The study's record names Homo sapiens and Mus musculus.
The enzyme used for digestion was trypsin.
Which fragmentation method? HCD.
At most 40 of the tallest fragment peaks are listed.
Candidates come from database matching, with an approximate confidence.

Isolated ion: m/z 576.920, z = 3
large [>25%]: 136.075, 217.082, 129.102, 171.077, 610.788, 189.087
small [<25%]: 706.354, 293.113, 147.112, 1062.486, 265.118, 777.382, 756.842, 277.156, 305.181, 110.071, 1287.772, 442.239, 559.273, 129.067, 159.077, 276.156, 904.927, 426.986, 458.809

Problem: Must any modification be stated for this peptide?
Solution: None.

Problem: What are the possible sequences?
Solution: TDYESAGNNATYHGTK 99%

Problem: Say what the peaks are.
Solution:
y1+: 147.112
y3+: 305.181
y4+: 442.239
y6+: 706.354
y7+: 777.382
y10+: 1062.486
y12++: 610.788
y14++: 756.842
b2+: 217.082
y1-H2O+: 129.102
a2+: 189.087
int AG: 129.067
int SA: 159.077
int TY: 265.118
int YE: 293.113
immonium H: 110.071
immonium Y: 136.075

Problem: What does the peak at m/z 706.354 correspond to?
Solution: The peak at m/z 706.354 belongs to y6+, i.e. the last 6 residues (TYHGTK), charge 1+.

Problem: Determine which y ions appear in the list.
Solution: y1, y3, y4, y6, y7, y10, y12 and y14.

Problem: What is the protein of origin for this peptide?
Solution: Catenin delta-2 (Ctnnd2, O35927, Mus musculus), residues 1110 to 1125.